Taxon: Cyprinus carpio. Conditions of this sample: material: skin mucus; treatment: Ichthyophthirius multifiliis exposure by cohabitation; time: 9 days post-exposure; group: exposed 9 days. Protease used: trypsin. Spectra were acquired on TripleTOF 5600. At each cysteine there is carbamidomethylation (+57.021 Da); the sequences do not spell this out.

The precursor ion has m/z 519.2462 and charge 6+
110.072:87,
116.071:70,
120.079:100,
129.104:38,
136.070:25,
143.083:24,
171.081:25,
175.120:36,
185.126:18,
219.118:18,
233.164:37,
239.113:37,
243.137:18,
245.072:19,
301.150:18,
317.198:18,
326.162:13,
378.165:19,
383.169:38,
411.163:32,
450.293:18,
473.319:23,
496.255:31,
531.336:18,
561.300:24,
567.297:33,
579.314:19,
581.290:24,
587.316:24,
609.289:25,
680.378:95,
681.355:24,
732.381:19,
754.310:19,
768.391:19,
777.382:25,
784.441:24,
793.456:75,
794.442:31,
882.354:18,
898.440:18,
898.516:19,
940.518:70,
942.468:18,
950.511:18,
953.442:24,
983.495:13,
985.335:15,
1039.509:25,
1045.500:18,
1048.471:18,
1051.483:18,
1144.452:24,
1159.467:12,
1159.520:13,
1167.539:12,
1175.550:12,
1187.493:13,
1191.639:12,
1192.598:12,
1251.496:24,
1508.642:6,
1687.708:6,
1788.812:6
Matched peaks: 175.120 is y(1); 450.293 is y(3); 579.314 is y(4); 680.378 is y(5); 793.456 is y(6); 940.518 is y(7); 1191.639 is y(9); 1159.520 is b(21)++; 587.316 is y(9)-H2O++; 171.081 is b(2)-H2O; 378.165 is internal-TEF; 411.163 is internal-GDTH; 110.072 is imm H; 120.079 is imm F
Best candidate: STAGDTHLGGEDFDNRM(ox)VNHFITEFKR
Estimated confidence: 60%
Neutral mass: 3109.434 Da